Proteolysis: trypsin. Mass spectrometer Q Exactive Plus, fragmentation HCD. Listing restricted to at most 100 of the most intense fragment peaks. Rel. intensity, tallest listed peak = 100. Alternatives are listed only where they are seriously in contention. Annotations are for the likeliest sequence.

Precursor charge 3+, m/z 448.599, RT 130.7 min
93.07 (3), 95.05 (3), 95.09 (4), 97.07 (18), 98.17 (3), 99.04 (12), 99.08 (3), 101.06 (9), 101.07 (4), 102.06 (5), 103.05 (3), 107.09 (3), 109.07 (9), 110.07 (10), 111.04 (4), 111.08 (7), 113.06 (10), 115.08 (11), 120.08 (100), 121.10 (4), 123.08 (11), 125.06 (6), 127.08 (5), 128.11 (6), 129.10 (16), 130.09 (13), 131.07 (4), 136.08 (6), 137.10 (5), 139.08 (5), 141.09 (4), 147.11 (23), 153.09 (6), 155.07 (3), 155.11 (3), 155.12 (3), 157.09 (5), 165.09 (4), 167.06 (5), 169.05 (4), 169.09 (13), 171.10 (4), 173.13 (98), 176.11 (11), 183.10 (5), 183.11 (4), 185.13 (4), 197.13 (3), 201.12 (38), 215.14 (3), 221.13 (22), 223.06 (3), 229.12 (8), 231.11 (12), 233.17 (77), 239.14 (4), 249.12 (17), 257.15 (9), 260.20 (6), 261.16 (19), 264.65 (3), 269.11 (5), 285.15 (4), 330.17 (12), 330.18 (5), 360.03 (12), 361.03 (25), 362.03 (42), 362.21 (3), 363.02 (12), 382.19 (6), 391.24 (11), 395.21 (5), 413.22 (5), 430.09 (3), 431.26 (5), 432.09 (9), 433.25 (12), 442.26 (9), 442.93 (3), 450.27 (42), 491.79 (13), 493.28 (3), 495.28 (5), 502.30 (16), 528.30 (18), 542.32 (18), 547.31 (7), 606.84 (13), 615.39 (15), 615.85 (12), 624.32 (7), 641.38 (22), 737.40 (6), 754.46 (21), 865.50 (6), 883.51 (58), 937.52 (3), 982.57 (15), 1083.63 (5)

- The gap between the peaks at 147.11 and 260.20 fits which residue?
  Between the peaks lies a gap of 113.09, matching leucine or isoleucine (L/I), for which the residue mass is 113.08.

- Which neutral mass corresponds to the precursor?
  Mass (neutral) 1342.775 Da, computed as (m/z − 1.00728) × 3.

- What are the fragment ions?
  147.11 -> y1 +K, 260.20 -> y2 +I, 391.24 -> y3 +M, 528.30 -> y4 +H, 264.65 -> y4^2, 641.38 -> y5 +L, 754.46 -> y6 +I, 883.51 -> y7 +E, 442.26 -> y7^2, 982.57 -> y8 +V, 491.79 -> y8^2, 1083.63 -> y9 +T, 542.32 -> y9^2, 615.85 -> y10^2 +F, 261.16 -> b2 +IF, 362.21 -> b3 +T, 129.10 -> y1-18, 130.09 -> y1-17, 865.50 -> y7-18, 433.25 -> y7-18^2, 606.84 -> y10-18^2, 233.17 -> a2, 173.13 -> int TV-28, 183.11 -> int TV-18, 201.12 -> int TV, 221.13 -> int FT-28, 229.12 -> int VE, 231.11 -> int FT-18, 249.12 -> int FT, 269.11 -> int HM, 330.17 -> int TVE, 382.19 -> int LHM, 493.28 -> int EILH, 495.28 -> int ILHM, 102.06 -> imm. E, 110.07 -> imm. H, 120.08 -> imm. F

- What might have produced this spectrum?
  IFTVEILHMIK
Estimated confidence: 99%

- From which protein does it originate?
  Signal recognition particle subunit SRP68 (Srp68, Q9VSS2), residues 28 to 38.

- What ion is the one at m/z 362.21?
  m/z 362.21: b3, the first 3 residues (IFT), charge 1+.

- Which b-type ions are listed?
  b2 and b3.